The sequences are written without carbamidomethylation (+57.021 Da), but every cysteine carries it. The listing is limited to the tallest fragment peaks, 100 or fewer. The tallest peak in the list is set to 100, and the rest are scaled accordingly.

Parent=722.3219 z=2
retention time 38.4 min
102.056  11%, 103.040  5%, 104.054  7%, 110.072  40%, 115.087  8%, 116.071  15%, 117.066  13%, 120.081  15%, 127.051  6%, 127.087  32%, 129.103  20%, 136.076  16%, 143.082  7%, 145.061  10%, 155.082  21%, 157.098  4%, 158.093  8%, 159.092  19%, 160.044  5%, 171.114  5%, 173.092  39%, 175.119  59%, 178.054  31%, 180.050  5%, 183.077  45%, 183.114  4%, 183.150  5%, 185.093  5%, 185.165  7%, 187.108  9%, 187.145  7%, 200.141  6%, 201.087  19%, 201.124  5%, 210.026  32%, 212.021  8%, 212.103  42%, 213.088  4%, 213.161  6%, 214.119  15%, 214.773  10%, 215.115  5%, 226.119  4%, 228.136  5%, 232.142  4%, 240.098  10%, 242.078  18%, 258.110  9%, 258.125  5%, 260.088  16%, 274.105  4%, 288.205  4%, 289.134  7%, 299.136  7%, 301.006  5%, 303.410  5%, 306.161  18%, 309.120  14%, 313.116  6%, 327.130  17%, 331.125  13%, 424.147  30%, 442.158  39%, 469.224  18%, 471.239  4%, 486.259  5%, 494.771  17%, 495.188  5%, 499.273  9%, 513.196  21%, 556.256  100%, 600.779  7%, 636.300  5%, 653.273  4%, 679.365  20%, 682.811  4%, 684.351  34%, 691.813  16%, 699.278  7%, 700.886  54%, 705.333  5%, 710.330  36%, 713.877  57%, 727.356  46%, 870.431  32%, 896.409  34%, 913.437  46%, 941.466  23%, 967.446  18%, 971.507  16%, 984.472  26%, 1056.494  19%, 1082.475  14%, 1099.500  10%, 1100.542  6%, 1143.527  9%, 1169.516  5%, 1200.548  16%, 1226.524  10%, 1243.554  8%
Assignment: unknown
Neutral mass: 1442.629 Da

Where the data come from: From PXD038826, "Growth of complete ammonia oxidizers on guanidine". Species: Candidatus Nitrospira inopinata. Protease used: trypsin. The spectra come from Q Exactive HF, and fragmentation was by HCD.